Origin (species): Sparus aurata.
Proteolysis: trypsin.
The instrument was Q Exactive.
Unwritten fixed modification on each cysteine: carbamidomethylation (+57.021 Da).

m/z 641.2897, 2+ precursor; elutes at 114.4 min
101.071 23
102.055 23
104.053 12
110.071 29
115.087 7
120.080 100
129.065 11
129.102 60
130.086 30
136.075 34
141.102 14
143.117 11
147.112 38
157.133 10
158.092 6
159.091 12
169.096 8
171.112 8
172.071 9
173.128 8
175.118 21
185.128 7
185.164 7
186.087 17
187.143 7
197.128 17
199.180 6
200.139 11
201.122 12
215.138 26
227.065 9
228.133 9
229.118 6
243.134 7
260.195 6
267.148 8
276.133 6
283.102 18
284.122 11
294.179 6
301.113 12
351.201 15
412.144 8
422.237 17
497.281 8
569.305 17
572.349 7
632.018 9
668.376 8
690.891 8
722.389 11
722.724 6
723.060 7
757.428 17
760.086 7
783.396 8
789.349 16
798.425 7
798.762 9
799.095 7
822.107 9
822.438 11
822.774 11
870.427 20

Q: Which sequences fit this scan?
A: [-17.0265]-QDGQSDVFAGFK (prob. 0.99)

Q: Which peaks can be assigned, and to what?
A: [(101.07, "immonium Q"), (120.08, "immonium F"), (129.10, "y1-H2O"), (130.09, "y1-NH3"), (147.11, "y1"), (227.07, "b2"), (276.13, "int. FAG"), (294.18, "y2"), (301.11, "int. DGQ"), (351.20, "y3"), (412.14, "b4"), (422.24, "y4"), (569.31, "y5"), (668.38, "y6"), (783.40, "y7"), (870.43, "y8")]

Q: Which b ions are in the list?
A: b2 and b4.